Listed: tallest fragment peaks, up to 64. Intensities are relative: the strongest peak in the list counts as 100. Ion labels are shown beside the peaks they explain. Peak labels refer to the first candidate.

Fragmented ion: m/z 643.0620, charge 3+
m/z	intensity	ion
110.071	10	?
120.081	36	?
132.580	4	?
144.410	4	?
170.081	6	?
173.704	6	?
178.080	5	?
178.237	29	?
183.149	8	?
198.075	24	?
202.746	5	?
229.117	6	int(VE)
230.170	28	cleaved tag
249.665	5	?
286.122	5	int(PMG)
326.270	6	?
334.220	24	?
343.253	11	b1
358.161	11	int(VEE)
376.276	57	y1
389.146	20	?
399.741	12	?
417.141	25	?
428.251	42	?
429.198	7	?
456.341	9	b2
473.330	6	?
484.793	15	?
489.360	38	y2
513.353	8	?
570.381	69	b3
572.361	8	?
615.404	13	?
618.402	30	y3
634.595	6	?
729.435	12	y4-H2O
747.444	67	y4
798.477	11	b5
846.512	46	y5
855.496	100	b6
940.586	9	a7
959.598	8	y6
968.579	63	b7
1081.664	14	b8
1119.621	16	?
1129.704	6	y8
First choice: [TMT6plex]-IINPMGLLVEELK[TMT6plex]
Confidence in the match: secure, 99%
Modifications: a TMT 6/10/11-plex tag on the N-terminus and a TMT 6/10/11-plex tag on K13
Chemical formula: C83[13C]8H157N17[15N]2O23S
Monoisotopic mass: 1926.1630 Da
Bond coverage: 11 of 12
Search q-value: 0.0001
Taxon: Felis catus
Neutral mass: 1926.164 Da
Residues the ladder does not order: P4-M5

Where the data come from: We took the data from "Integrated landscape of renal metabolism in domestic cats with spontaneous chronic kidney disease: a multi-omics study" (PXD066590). Sample: Felis catus. Sample details: material: kidney medulla. Enzymatic digestion was performed using trypsin. The mass spectrometer used for acquisition was Orbitrap Fusion Lumos.